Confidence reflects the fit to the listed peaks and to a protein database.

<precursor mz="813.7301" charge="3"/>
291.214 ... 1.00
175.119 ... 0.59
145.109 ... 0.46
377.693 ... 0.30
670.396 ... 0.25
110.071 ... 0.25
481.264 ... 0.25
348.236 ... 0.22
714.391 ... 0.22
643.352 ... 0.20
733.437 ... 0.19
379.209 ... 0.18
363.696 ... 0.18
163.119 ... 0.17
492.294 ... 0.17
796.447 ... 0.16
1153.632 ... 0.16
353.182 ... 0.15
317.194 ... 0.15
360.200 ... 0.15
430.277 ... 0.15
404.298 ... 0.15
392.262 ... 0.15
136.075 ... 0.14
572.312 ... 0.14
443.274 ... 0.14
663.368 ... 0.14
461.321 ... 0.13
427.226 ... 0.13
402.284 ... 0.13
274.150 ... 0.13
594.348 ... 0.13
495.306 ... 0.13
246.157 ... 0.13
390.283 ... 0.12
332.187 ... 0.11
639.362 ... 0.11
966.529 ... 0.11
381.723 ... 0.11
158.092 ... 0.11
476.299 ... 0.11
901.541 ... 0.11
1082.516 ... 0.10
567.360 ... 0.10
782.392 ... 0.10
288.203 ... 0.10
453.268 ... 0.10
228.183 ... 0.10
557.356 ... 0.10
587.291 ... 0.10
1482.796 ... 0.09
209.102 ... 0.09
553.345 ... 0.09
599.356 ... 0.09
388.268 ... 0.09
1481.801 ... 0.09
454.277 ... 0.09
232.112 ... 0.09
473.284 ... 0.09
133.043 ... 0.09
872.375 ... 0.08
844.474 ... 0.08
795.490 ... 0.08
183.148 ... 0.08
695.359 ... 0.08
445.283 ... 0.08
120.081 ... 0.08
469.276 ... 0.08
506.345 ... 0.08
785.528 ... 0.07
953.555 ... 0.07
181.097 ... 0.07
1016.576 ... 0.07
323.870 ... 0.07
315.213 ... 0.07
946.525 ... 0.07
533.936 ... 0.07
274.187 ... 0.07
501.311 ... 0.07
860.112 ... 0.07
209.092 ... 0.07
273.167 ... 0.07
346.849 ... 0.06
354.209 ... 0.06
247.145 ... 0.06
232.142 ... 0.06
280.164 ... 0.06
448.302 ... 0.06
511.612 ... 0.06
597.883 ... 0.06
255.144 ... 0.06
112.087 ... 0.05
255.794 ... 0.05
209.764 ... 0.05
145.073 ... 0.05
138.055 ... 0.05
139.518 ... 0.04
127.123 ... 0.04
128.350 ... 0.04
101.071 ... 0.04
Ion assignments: 291.214 [y1] | 390.283 [y2] | 553.345 [y3] | 273.167 [b1] | 481.264 [b3] | 594.348 [b4] | 377.693 [b5++] | 427.226 [b6++] | 966.529 [b7] | 274.187 [y1-NH3] | 733.437 [y5-CH4SO] | 453.268 [a3] | 101.071 [imm. Q] | 110.071 [imm. H] | 133.043 [imm. C(cam)] | 136.075 [imm. Y] | 145.109 [whole tag]
Ranked matches:
- [iTRAQ4plex]-QAHLC[Carbamidomethyl]VLASNC[Carbamidomethyl]DEPM[Oxidation]YVK[iTRAQ4plex] 0.99
Molecular formula: C98[13C]6H167N27[15N]2O32S3 | Monoisotopic mass: 2438.1636 Da | Explained intensity: 28% | Bond coverage: 9 of 17 | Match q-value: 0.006 | From protein: Small ribosomal subunit protein eS12 (Rps12, P63323) | Position in protein: 46-63 | Observed mass: 2438.168 Da | Residues whose order the peaks leave open: A2-H3, A8-M15

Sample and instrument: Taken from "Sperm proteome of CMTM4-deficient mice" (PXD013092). Source species: Mus musculus. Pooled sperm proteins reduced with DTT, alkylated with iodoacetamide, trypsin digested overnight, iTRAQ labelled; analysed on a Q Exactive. The sample: material: sperm; itraq mix: Cmtm4 knockout and wild type. The sample was digested using trypsin. Data acquired on Q Exactive.